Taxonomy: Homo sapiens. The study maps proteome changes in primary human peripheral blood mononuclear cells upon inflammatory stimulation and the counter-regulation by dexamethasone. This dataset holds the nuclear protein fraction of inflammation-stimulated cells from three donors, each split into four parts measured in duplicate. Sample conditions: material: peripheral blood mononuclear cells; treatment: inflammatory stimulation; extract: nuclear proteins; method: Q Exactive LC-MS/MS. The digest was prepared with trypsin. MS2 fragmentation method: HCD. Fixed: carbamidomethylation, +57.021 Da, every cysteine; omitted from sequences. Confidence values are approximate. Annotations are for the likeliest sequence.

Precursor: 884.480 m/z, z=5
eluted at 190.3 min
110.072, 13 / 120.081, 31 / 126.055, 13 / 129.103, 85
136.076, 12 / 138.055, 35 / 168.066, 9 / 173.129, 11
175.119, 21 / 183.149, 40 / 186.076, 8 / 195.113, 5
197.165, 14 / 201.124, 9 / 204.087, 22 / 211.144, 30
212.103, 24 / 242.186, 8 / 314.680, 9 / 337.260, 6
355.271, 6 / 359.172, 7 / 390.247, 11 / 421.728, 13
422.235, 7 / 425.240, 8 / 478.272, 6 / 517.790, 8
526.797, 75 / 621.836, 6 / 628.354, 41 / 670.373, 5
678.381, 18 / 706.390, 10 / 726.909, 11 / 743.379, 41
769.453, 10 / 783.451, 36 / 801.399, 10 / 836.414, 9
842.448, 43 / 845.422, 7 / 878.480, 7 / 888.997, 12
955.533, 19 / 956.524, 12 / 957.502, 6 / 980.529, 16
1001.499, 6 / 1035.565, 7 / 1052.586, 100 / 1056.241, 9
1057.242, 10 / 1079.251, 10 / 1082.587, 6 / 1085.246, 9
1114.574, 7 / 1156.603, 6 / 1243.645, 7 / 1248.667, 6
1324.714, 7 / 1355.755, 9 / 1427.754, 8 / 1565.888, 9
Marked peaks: {"175.119": "y1", "390.247": "y3", "628.354": "y5", "314.680": "y5 2+", "743.379": "y6", "842.448": "y7", "421.728": "y7 2+", "955.533": "y8", "478.272": "y8 2+", "1052.586": "y9", "526.797": "y9 2+", "242.186": "b2", "355.271": "b3", "670.373": "b6", "621.836": "b11 2+", "1355.755": "b12", "678.381": "b12 2+", "726.909": "b13 2+", "1565.888": "b14", "783.451": "b14 2+", "888.997": "b16 2+", "1056.241": "b28 3+", "1085.246": "b29 3+", "1035.565": "y9-NH3", "517.790": "y9-H2O 2+", "337.260": "b3-H2O", "173.129": "IS-CO internal", "183.149": "LP-CO internal", "201.124": "IS internal", "211.144": "LP internal", "212.103": "PN internal", "359.172": "PNF internal", "425.240": "PLVD internal", "110.072": "immonium H", "120.081": "immonium F"}
Match: KLLEGEESRISLPLPNFSSLNLRETNLDSLPLVDTHSKR
Estimated confidence: 90%
Formula: C193H321N55O63
Share of listed intensity explained: 66%
Protein: Vimentin (VIM, P08670)
Species: Homo sapiens
Precursor neutral mass: 4417.364 Da